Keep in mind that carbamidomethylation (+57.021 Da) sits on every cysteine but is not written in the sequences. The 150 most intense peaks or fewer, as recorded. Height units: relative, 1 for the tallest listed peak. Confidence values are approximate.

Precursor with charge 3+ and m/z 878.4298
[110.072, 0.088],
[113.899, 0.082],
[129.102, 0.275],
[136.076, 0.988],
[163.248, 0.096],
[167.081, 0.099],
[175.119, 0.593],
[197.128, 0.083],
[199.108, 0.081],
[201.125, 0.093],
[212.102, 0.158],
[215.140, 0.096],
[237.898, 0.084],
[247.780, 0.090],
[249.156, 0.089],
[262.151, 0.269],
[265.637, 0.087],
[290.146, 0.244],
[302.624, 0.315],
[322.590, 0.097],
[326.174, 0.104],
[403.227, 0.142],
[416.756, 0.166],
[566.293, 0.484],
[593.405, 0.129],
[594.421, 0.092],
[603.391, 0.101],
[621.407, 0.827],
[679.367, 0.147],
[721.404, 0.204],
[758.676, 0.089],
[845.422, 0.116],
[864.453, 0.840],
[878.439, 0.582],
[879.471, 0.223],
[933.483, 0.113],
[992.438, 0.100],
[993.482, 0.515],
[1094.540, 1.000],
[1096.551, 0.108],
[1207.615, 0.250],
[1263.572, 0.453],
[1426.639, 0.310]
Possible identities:
  DDITHPTPDLTGYITEGQIYIDR, almost certain, 99%
Mods: none; Formula: C116H177N29O41; Bond coverage: 11 of 22; Precursor neutral mass: 2632.268 Da; Cleavage: one end was not made by the enzyme; Residues the ladder does not order: D1-D9, L10-G12, G17-Q18
Fragment assignments:
110.072: Imm-H
136.076: Imm-Y
175.119: y1
199.108: internal PT
290.146: y2
403.227: y3
566.293: y4
679.367: y5
864.453: y7
992.438: b9
993.482: y8
1094.540: y9
1207.615: y10
1263.572: b12
1426.639: b13

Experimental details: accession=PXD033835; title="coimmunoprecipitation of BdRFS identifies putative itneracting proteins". Biological source: Brachypodium distachyon. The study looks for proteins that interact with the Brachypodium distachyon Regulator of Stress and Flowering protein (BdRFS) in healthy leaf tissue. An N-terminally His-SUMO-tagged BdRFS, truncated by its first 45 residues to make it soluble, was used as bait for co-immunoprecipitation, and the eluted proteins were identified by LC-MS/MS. Sample conditions: material: leaf; health: healthy; extract: co-immunoprecipitation eluate, in-gel trypsin digest. Digested with trypsin. MS/MS acquired on Q Exactive HF. Charge deconvolution was applied to those fragments whose charge was readable.